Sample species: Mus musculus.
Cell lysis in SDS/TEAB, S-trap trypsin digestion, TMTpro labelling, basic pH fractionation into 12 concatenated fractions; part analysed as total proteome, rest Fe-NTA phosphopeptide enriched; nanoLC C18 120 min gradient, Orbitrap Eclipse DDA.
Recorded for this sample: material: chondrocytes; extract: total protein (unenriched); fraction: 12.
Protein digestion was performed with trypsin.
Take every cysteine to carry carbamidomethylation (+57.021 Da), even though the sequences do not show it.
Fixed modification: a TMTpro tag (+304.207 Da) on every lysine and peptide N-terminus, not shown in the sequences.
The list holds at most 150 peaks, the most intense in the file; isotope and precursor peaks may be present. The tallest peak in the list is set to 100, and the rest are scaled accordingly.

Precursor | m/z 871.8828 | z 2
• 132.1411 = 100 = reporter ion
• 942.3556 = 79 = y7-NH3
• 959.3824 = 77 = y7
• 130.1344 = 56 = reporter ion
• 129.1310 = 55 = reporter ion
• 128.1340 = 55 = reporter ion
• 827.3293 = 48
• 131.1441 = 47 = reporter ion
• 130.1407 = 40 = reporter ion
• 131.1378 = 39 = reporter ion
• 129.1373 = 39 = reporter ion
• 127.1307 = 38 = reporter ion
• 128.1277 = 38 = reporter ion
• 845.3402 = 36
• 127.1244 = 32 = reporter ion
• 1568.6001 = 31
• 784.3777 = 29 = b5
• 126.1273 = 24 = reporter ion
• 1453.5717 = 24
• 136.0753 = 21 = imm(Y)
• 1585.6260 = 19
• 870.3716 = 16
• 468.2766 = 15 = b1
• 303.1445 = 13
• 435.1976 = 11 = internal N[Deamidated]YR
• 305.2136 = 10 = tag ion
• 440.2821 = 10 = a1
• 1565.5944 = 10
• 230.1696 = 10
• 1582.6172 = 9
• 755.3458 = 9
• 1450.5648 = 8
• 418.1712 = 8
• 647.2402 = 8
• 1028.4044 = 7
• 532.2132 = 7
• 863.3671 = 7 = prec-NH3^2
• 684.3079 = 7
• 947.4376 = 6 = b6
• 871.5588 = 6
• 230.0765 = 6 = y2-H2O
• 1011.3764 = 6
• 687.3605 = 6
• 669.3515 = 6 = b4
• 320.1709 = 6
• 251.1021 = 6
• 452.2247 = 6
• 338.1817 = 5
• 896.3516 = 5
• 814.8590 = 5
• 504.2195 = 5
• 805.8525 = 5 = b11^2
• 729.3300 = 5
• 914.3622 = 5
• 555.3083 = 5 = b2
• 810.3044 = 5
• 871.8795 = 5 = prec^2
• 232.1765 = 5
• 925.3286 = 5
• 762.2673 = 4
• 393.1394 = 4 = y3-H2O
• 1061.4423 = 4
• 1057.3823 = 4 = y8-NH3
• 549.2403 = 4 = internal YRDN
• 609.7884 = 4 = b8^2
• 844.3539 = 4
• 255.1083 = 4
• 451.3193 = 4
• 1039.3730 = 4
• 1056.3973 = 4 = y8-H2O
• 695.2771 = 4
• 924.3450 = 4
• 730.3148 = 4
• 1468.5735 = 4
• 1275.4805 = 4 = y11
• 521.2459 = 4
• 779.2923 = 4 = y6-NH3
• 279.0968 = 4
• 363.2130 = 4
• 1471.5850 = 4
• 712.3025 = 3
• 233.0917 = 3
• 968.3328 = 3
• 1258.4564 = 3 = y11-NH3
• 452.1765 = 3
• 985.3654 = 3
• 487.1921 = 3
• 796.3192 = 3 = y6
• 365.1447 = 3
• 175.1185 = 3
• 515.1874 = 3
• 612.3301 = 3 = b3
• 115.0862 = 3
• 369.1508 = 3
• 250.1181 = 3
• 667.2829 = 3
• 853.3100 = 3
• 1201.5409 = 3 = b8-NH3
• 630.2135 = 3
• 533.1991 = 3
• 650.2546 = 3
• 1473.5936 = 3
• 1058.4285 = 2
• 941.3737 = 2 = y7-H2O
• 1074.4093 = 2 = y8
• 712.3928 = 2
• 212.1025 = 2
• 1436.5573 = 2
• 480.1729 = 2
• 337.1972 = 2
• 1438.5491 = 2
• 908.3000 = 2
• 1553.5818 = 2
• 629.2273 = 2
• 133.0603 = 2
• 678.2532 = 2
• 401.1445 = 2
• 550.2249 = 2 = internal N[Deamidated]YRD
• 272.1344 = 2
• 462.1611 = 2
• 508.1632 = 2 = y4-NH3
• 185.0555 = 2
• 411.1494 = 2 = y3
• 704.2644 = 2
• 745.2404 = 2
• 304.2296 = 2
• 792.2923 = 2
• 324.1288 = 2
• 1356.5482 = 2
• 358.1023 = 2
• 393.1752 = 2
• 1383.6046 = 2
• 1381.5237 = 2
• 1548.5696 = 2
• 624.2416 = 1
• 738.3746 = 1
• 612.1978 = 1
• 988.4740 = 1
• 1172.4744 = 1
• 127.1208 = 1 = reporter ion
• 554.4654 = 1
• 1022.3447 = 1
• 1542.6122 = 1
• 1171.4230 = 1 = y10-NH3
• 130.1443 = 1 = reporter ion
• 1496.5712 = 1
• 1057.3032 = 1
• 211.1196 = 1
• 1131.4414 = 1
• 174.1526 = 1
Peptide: YSGGN[Deamidated]YRDNYDN (99%)
Share of listed intensity explained: 63% | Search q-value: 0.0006 | Protein match: RNA-binding protein 3 (Rbm3, O89086) | Location: 142-153 | Order not shown by the fragments: R7-D8, Y10-D11